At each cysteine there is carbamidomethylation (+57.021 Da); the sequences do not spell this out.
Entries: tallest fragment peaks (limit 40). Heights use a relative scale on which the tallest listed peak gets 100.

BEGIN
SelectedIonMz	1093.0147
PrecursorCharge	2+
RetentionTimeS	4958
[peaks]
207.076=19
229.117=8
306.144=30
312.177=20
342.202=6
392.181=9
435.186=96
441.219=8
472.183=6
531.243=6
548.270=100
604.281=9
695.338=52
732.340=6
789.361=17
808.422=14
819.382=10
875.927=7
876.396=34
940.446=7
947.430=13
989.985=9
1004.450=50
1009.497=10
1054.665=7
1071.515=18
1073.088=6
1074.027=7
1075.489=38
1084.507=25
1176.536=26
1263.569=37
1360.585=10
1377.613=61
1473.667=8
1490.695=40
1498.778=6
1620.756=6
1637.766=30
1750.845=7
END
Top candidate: [Carbamyl]-YVELFLNSTAGASGGAYEHR (confidence 0.99)
PTMs: carbamylation on the N-terminus | Theoretical neutral mass: 2184.0236 Da | Error: -4.0 ppm | Intensity explained: 92% | Backbone bonds with an ion: 17 of 19 | Protein's organism: Homo sapiens | Residues the ladder does not order: G15-A16, H19-R20
Annotation: 548.270 = b4, 435.186 = b3, 1377.613 = y14, 695.338 = b5, 1004.450 = y10, 1490.695 = y15, 1075.489 = y11, 1263.569 = y13, 876.396 = y8, 1637.766 = y16, 306.144 = b2, 1176.536 = y12, 1084.507 = prec-17^2, 312.177 = y2, 207.076 = b1, 789.361 = y7, 808.422 = b6, 947.430 = y9, 819.382 = y16^2, 1009.497 = b8, 1360.585 = y14-17, 989.985 = y19^2, 604.281 = y4, 229.117 = VE internal, 441.219 = y3, 1473.667 = y15-17, 1750.845 = y17, 940.446 = y18^2, 875.927 = y17^2, 342.202 = VEL internal, 732.340 = y6

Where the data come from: Sample organism: Homo sapiens. Sample conditions: strain: BT-474; material: cultured breast cancer cells; extract: full proteome, hydrophilic strong anion exchange fractionation; fraction: 21. enzyme=trypsin. Method used for fragmentation: HCD.